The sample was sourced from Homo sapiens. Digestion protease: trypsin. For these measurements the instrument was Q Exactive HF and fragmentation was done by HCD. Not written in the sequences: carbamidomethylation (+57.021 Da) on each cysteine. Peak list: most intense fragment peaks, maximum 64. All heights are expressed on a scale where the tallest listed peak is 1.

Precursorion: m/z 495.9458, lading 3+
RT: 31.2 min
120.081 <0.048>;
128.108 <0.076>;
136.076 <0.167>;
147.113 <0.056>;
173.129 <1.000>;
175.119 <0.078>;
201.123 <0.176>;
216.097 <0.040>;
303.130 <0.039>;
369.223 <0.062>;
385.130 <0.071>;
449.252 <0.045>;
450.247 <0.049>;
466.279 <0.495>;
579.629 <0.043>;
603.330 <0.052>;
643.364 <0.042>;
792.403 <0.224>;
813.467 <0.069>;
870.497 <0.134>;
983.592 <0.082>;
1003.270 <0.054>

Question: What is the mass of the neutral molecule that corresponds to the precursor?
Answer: Evaluating 3 × (m/z − 1.00728) gives 1484.816 Da.

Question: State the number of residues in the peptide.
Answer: 14 residues in total.

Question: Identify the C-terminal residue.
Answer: Arginine, symbol R.

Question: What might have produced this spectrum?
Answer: SISSQLGPIHPPPR [0.99]

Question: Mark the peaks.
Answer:
ion	m/z
a2	173.129
y1	175.119
b2	201.123
SQ internal	216.097
SSQ internal	303.130
y3	369.223
y4-NH3	449.252
y4	466.279
y5	603.330
y12^2	643.364
y7	813.467
y8	870.497
y9	983.592